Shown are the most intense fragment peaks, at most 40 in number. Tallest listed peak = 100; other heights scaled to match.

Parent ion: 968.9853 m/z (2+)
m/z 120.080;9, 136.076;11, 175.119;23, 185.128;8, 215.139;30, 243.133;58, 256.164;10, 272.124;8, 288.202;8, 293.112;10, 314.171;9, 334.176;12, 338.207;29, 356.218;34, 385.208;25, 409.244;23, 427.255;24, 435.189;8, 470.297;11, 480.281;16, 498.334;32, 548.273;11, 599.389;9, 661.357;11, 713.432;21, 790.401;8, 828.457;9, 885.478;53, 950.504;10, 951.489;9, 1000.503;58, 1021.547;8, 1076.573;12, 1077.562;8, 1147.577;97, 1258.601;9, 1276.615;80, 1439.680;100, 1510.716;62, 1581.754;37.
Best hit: ELLAAYEFDGDNTPIIR, 99%
Modified residues: none
Monoisotopic mass: 1935.9578 Da
Cleavages seen: 13 of 16
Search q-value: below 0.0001
Protein match: Elongation factor Tu (tuf, A0A4Q5HIY9)
Taxon: Bacteroides intestinalis
Neutral mass: 1935.956 Da
Order not shown by the fragments: E1-L2, T13-I15
Interpreted peaks:
- y1 +R, 175.119
- y2 +I, 288.202
- y5 +TPI, 599.389
- y6 +N, 713.432
- y7 +D, 828.457
- y8 +G, 885.478
- y9 +D, 1000.503
- y10 +F, 1147.577
- y11 +E, 1276.615
- y12 +Y, 1439.680
- y13 +A, 1510.716
- y14 +A, 1581.754
- b2 +EL, 243.133
- b3 +L, 356.218
- b4 +A, 427.255
- b6 +AY, 661.357
- b7 +E, 790.401
- y11-H2O, 1258.601
- b3-H2O, 338.207
- b4-H2O, 409.244
- b5-H2O, 480.281
- a2, 215.139
- internal LA, 185.128
- internal LAA, 256.164
- internal YE, 293.112
- internal AAYE, 435.189
- immonium F, 120.080
- immonium Y, 136.076

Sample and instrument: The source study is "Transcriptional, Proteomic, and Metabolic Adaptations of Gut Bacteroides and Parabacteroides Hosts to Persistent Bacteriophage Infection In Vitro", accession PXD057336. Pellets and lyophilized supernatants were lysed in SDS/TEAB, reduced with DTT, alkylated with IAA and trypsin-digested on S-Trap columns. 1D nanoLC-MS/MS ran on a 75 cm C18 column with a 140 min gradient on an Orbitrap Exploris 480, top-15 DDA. Digested with trypsin. Instrument = Orbitrap Exploris 480; fragmentation = HCD.